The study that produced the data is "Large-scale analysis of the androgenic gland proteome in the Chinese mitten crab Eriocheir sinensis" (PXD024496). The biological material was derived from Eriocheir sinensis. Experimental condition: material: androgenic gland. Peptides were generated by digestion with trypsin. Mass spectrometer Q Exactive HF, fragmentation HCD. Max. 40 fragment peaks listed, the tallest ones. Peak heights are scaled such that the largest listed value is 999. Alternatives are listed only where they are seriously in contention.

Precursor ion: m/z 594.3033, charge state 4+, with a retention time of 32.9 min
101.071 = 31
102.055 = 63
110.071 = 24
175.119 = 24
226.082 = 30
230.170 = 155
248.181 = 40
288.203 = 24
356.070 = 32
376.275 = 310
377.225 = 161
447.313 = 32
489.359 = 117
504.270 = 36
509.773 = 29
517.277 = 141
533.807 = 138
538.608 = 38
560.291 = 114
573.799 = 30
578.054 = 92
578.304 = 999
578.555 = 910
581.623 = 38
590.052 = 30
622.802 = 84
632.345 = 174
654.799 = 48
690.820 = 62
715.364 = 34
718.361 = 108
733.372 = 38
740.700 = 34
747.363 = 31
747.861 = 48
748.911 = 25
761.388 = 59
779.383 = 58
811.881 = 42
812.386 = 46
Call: (tmt)-SLSDEERM(ox)DALENQLK(tmt), carrying a sodium ion in place of a proton (+21.982 Da) at an undetermined site
Posterior probability: 0.40
Could also be: none in contention
Identified fragments:
  101.071 imm Q
  102.055 imm E
  230.170 whole tag
  376.275 y1
  489.359 y2
  533.807 y7++
  538.608 y11+++
  578.304 precursor-CH4SO++++
  578.555 precursor-CH4SO++++ M+1
  581.623 y12+++
  590.052 precursor-NH3++++
  632.345 b4
  654.799 b9++
  761.388 b5